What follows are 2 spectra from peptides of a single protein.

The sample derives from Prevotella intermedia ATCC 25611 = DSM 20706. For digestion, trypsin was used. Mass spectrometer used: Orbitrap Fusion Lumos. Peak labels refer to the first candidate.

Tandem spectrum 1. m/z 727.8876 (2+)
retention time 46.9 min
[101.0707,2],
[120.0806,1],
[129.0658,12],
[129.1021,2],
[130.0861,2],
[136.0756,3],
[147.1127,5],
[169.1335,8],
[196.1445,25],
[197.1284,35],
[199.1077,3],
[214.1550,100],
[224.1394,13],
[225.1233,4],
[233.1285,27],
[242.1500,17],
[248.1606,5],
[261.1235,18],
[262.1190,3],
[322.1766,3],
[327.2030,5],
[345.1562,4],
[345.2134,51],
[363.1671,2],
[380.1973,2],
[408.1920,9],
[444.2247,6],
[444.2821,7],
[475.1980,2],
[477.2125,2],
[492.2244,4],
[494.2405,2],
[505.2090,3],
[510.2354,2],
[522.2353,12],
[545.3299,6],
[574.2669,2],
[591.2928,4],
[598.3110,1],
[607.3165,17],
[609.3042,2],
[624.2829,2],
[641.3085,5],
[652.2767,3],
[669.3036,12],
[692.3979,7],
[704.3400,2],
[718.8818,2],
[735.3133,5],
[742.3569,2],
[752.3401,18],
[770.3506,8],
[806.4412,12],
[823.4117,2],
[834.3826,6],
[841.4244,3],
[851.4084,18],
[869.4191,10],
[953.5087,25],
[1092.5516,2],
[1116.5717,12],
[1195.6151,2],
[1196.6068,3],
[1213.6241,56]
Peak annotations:
| m/z | ion |
|---|---|
| 214.1550 | a2 |
| 1213.6241 | y10 |
| 345.2134 | y3 |
| 197.1284 | internal VP |
| 233.1285 | internal PY-CO |
| 953.5087 | y8 |
| 261.1235 | internal PY |
| 242.1500 | b2 |
| 607.3165 | y10++ |
| 224.1394 | b2-H2O |
| 806.4412 | y7 |
| 1116.5717 | y9 |
| 522.2353 | internal PYFN |
| 669.3036 | internal PYFNF |
| 408.1920 | internal PYF |
| 770.3506 | internal PYFNFT |
| 169.1335 | internal VP-CO |
| 444.2821 | y4 |
| 692.3979 | y6 |
| 545.3299 | y5 |
| 147.1127 | y1 |
| 248.1606 | y2 |
| 327.2030 | y3-H2O |
| 345.1562 | internal NFT-H2O |
| 225.1233 | b2-NH3 |
| 1196.6068 | y10-NH3 |
| 262.1190 | internal FN |
| 199.1077 | internal PT |
| 322.1766 | b3-NH3 |
| 136.0756 | Y immonium |
| 1195.6151 | y10-H2O |
| 129.1021 | y1-H2O |
| 130.0861 | y1-NH3 |
| 1092.5516 | b9-H2O |
| 101.0707 | a1 |
| 510.2354 | internal FNFT |
| 718.8818 | prec-H2O++ |
| 363.1671 | internal NFT |
| 120.0806 | F immonium |
| 598.3110 | y10-H2O++ |
Proposed peptides:
#1 QIPYFNFTVPTK [firm]

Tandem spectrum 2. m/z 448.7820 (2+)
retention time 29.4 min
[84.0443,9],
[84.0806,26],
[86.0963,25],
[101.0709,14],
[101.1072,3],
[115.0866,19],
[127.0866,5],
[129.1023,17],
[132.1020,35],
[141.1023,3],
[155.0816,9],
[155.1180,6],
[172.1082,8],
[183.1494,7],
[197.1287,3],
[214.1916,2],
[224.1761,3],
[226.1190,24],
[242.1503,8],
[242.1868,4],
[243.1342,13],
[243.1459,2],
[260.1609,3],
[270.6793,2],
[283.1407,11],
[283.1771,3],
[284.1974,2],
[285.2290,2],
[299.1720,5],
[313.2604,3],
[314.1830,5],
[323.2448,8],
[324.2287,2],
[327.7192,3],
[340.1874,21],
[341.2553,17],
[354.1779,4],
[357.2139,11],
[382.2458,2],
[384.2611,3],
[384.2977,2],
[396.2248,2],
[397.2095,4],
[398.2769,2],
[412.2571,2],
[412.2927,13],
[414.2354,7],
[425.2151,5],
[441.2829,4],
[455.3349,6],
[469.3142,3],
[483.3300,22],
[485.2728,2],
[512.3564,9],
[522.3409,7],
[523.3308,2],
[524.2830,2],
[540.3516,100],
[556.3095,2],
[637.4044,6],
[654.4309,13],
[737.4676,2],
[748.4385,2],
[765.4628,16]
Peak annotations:
| m/z | ion |
|---|---|
| 540.3516 | b6 |
| 132.1020 | y1 |
| 84.0806 | K-NH3 immonium |
| 86.0963 | L/I immonium |
| 226.1190 | internal PQ |
| 483.3300 | b5 |
| 340.1874 | y3-NH3 |
| 341.2553 | b3 |
| 765.4628 | b8 |
| 101.0709 | Q immonium |
| 243.1342 | y2-NH3 |
| 412.2927 | b4 |
| 283.1407 | internal GPQ |
| 357.2139 | y3 |
| 155.0816 | internal GP |
| 512.3564 | a6 |
| 84.0443 | Q-NH3 immonium |
| 323.2448 | b3-H2O |
| 242.1503 | y2-H2O |
| 522.3409 | b6-H2O |
| 414.2354 | y4 |
| 637.4044 | b7 |
| 455.3349 | a5 |
| 299.1720 | internal VAAG |
| 127.0866 | internal GP-CO |
| 354.1779 | internal AGPQ |
| 242.1868 | b2 |
| 397.2095 | y4-NH3 |
| 313.2604 | a3 |
| 101.1072 | a1 |
| 260.1609 | y2 |
| 224.1761 | b2-H2O |
| 396.2248 | y4-H2O |
| 384.2977 | a4 |
| 737.4676 | a8 |
| 556.3095 | y6 |
| 748.4385 | b8-NH3 |
| 270.6793 | b6++ |
| 284.1974 | internal LVA |
| 214.1916 | a2 |
| 324.2287 | b3-NH3 |
| 485.2728 | y5 |
Proposed peptides:
#1 KLVAAGPQL [firm]

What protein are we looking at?
Phosphoenolpyruvate carboxykinase (ATP) (pckA, A0A2D3L7E1).

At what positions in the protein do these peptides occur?
QIPYFNFTVPTK (471-482), KLVAAGPQL (529-537).

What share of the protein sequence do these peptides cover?
4%, that is 21 of 537 residues.